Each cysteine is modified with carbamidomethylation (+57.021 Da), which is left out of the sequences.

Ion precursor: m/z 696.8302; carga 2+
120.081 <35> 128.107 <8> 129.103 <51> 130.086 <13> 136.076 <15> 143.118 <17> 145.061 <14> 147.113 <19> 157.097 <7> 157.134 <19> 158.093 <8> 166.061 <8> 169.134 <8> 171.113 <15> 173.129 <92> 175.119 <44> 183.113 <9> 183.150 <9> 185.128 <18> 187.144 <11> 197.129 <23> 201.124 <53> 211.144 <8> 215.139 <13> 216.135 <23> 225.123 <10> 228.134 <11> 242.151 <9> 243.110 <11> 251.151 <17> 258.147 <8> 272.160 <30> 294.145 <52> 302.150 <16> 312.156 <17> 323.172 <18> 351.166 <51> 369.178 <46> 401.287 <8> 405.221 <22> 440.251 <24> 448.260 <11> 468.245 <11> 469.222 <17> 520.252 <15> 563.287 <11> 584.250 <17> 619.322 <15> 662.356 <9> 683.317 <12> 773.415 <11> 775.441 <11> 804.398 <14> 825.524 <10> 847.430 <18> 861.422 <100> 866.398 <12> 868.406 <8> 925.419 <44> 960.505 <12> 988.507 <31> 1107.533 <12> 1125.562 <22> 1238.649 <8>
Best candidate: (pyro)-QISGVGGQVDYMR, 99%
Mods: cyclisation to pyroglutamate on the N-terminus; Theoretical neutral mass: 1391.6503 Da; Precursor mass error: -3.2 ppm; Cleavages seen: 9 of 12; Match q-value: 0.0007; Precursor neutral mass: 1391.646 Da; Order not fixed by the main ion series: Q1-I2, G7-Q8, Y11-M12
Assignments: 294.145 is b3-H2O, 351.166 is b4-H2O, 369.178 is b4, 175.119 is y1, 925.419 is y8, 440.251 is a5, 197.129 is a2, 584.250 is y4, 469.222 is y3, 312.156 is b3, 136.076 is immonium Y, 683.317 is y5, 468.245 is b5, 243.110 is GGQ internal, 225.123 is b2, 258.147 is ISG internal, 868.406 is y7, 158.093 is y1-NH3

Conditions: The protease used was trypsin. Note that the data were acquired on Q Exactive with HCD fragmentation.